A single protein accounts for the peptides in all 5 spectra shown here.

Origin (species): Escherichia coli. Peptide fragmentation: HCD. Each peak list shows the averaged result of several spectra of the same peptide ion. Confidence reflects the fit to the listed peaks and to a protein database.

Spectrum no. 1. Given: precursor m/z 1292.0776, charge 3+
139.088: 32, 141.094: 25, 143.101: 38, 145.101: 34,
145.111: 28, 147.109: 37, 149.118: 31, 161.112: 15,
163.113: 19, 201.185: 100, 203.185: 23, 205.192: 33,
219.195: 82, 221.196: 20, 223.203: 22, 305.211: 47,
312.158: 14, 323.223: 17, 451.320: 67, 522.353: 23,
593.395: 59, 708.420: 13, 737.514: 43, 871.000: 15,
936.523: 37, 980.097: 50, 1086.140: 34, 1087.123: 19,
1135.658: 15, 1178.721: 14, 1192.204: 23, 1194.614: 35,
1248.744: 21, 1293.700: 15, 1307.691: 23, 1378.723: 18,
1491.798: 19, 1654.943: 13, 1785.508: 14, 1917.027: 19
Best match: [iTRAQ8plex]-K[iTRAQ8plex]GAELANSFK[iTRAQ8plex]PDVIIALGGGSPMDAAK[iTRAQ8plex]
Match probability: 99%
Interpreted peaks: 305.211 = cleaved tag, 312.158 = internal PDV, 451.320 = y(1), 522.353 = y(2), 593.395 = y(3), 708.420 = y(4), 737.514 = b(1), 936.523 = y(6), 980.097 = b(10)++, 1086.140 = b(12)++, 1135.658 = b(13)++, 1178.721 = b(6), 1192.204 = b(14)++, 1194.614 = y(10), 1248.744 = b(15)++, 1307.691 = y(11), 1378.723 = y(12), 1491.798 = y(13)

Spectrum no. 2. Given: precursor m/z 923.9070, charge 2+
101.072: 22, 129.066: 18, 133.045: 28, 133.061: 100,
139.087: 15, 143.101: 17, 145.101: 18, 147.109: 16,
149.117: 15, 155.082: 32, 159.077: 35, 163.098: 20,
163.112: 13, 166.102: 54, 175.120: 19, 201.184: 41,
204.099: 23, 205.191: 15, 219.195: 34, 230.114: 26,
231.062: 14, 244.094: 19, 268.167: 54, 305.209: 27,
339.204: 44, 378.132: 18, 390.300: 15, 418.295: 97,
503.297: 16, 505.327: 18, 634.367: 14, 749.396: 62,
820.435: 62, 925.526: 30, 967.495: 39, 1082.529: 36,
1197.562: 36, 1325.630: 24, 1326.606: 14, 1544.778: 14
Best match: [iTRAQ8plex]-LSEDAFDDQC[Carbamidomethyl]TGAN
Match probability: 99%
Interpreted peaks: 101.072 = Q immonium, 129.066 = internal GA, 133.045 = C(cam) immonium, 133.061 = y(1), 159.077 = internal TG, 204.099 = y(2), 230.114 = internal TGA, 231.062 = internal DD, 244.094 = y(3)-NH3, 305.209 = cleaved tag, 378.132 = internal FDD, 390.300 = a(1), 418.295 = b(1), 505.327 = b(2), 634.367 = b(3), 749.396 = b(4), 820.435 = b(5), 967.495 = b(6), 1082.529 = b(7), 1197.562 = b(8), 1325.630 = b(9)

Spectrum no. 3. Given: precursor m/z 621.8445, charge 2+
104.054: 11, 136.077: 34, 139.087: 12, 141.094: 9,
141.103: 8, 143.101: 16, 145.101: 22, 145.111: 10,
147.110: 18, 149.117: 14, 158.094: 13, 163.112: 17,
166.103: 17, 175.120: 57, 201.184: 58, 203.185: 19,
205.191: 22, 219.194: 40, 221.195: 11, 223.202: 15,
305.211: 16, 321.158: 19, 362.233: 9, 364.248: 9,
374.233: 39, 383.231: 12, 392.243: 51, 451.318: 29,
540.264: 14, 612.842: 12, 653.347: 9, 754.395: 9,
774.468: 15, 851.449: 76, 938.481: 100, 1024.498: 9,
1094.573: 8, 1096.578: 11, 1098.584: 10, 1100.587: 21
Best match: [iTRAQ8plex]-SPTLAMYR
Match probability: 99%
Interpreted peaks: 104.054 = M immonium, 136.077 = Y immonium, 158.094 = y(1)-NH3, 175.120 = y(1), 305.211 = cleaved tag, 321.158 = y(2)-NH3, 364.248 = a(1), 383.231 = internal PTLA, 392.243 = b(1), 540.264 = y(4), 612.842 = precursor-H2O++, 653.347 = y(5), 754.395 = y(6), 774.468 = b(5), 851.449 = y(7)

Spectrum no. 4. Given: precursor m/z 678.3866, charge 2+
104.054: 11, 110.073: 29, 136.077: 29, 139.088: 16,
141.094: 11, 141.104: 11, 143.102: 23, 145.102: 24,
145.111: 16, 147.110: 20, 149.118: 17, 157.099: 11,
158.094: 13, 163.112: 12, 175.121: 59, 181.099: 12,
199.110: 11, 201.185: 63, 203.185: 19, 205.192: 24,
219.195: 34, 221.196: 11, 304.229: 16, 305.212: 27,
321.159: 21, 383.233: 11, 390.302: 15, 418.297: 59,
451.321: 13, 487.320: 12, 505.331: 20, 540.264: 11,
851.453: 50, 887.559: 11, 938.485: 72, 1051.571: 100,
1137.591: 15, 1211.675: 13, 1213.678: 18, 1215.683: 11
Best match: [iTRAQ8plex]-LSPTLAMYR
Match probability: 99%
Interpreted peaks: 104.054 = M immonium, 136.077 = Y immonium, 158.094 = y(1)-NH3, 175.121 = y(1), 305.212 = cleaved tag, 321.159 = y(2)-NH3, 383.233 = internal PTLA, 390.302 = a(1), 418.297 = b(1), 487.320 = b(2)-H2O, 505.331 = b(2), 540.264 = y(4), 851.453 = y(7), 887.559 = b(6), 938.485 = y(8)

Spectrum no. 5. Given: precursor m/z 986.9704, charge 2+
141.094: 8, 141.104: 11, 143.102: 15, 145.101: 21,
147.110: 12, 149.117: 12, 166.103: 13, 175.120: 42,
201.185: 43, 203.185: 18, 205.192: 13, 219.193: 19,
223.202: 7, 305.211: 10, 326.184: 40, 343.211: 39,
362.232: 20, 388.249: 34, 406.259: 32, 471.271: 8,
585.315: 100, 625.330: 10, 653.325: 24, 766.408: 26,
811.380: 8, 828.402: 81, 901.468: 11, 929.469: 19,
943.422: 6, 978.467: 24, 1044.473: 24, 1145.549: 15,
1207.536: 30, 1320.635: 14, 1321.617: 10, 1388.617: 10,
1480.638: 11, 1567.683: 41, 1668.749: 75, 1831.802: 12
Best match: [iTRAQ8plex]-TSC[Carbamidomethyl]LYTDQDNQPAR
Match probability: 99%
Interpreted peaks: 175.120 = y(1), 305.211 = cleaved tag, 326.184 = y(3)-NH3, 343.211 = y(3), 406.259 = b(1), 471.271 = y(4), 585.315 = y(5), 625.330 = a(3), 653.325 = b(3), 766.408 = b(4), 811.380 = y(7)-NH3, 828.402 = y(7), 901.468 = a(5), 929.469 = b(5), 943.422 = y(8), 978.467 = precursor-NH3++, 1044.473 = y(9), 1145.549 = b(7), 1207.536 = y(10), 1320.635 = y(11), 1321.617 = y(11) isotope, 1388.617 = b(9), 1480.638 = y(12), 1567.683 = y(13)

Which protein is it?
Bifunctional aldehyde-alcohol dehydrogenase AdhE (adhE, P0A9Q7).

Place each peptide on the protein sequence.
LSPTLAMYR (337-345), SPTLAMYR (338-345), TSCLYTDQDNQPAR (368-381), KGAELANSFKPDVIIALGGGSPMDAAK (527-553), LSEDAFDDQCTGAN (832-845).

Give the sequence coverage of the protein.
7% of the protein: 64 of 891 residues.